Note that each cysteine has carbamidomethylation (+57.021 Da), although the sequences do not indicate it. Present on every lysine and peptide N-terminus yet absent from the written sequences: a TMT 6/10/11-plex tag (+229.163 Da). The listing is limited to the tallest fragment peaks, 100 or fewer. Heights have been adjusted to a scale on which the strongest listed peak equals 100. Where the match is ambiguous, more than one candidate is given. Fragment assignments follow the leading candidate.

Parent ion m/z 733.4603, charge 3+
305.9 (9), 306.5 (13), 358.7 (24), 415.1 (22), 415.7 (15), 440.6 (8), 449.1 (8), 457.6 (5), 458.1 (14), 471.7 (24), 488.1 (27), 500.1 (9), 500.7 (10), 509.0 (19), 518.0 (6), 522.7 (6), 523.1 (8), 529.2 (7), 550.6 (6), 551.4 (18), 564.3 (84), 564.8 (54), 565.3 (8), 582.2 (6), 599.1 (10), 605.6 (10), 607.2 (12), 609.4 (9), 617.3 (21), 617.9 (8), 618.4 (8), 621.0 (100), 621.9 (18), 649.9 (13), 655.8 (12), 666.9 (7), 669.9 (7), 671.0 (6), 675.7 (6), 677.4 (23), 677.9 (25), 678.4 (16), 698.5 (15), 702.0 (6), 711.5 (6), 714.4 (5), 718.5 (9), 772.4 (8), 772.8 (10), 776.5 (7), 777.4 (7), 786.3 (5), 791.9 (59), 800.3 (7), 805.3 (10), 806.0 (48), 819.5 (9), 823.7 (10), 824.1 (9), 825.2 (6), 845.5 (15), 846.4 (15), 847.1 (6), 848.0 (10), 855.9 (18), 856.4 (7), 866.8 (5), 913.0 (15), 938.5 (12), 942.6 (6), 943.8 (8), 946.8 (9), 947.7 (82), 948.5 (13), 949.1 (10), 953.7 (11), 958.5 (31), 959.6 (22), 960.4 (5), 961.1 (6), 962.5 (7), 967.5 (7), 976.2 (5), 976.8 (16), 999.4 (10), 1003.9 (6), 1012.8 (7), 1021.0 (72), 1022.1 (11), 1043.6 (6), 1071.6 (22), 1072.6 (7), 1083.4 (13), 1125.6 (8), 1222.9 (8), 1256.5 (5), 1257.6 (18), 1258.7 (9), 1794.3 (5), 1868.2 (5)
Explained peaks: 488.1: y4+, 617.3: y5+ +E, 845.5: y7+ +LD, 958.5: y8+ +L, 1071.6: y9+ +L, 1256.5: y11+ +GQ, 358.7: b2++ +KE, 415.7: b3++ +L, 942.6: b4+ +L, 999.4: b5+ +G, 564.3: b6++ +Q, 621.0: b7++ +L, 677.9: b8++ +L, 791.9: b10++ +LD, 855.9: b11++ +E, 913.0: b12++ +I, 1012.8: b14++ +VT, 714.4: y6-H2O+, 698.5: b2-H2O+, 1222.9: b7-H2O+, 847.1: b11-H2O++, 959.6: y8+ isotope, 1072.6: y9+ isotope
Sequence: KELLGQLLLDEIVTR
Probability correct: 99%
Precursor error: +6.3 ppm | Intensity explained: 36% | Bonds covered: 11 of 14 | Organism: Escherichia coli

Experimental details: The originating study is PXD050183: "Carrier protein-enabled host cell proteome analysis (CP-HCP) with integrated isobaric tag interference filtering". Sample source (organism): Escherichia coli. Sample details: strain: DH5-alpha; material: cell lysate digest; medium: LB broth. The proteins underwent trypsin digestion. Fragmentation: CID; instrument: Orbitrap Fusion. Expect fragment mass errors of up to 0.5 m/z.